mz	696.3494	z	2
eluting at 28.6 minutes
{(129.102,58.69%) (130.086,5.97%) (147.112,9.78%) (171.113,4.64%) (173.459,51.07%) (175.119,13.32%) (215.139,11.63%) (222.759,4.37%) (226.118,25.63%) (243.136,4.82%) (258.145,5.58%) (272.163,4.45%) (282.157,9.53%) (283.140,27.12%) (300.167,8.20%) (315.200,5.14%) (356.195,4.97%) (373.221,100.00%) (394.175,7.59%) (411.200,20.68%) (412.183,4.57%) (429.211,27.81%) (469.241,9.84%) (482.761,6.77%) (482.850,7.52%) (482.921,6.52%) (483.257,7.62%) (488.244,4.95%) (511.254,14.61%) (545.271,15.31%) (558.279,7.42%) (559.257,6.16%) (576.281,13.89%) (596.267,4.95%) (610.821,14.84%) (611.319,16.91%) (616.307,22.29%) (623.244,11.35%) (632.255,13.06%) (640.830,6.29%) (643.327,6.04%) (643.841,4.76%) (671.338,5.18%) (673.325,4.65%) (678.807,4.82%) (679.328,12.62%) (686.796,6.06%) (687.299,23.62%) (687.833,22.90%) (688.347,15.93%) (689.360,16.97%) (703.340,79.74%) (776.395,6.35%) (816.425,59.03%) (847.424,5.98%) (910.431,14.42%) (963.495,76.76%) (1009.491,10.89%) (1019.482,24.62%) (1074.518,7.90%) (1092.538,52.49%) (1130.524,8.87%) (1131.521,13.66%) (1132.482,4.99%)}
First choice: GNKEFLSAGDPTR
How sure: 99%
Lower-ranked matches: none close
Modifications: none
Explained intensity: 63%
Protein: Interleukin-1 receptor type 2 (Il1r2, P27931)
Position in protein: 191-203
Protein's organism: Mus musculus
Order not fixed by the main ion series: G1-N2, P11-T12
Ion assignments:
y1	175.12
int(KE)	258.15
int(LSA)	272.16
b3-H2O	282.16
b3-NH3	283.14
b3	300.17
y3-NH3	356.20
y3	373.22
b4-H2O	411.20
b4-NH3	412.18
b4	429.21
y4	488.24
y5	545.27
b5-NH3	559.26
b5	576.28
y11 2+	610.82
y11 2+ M+1	611.32
y6	616.31
prec-NH3 2+	687.83
prec-NH3 2+ M+1	688.35
b6	689.36
y7	703.34
b7	776.40
y8	816.43
b8	847.42
y9	963.50
b10	1019.48
y10-H2O	1074.52
y10	1092.54

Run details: Sample from Mus musculus. Conditions of this sample: material: placental extracellular vesicles; time: embryonic day 10.5; extract: size exclusion chromatography EVs, gel band. Proteins were cut into peptides with trypsin. Instrument for these spectra: Orbitrap Fusion.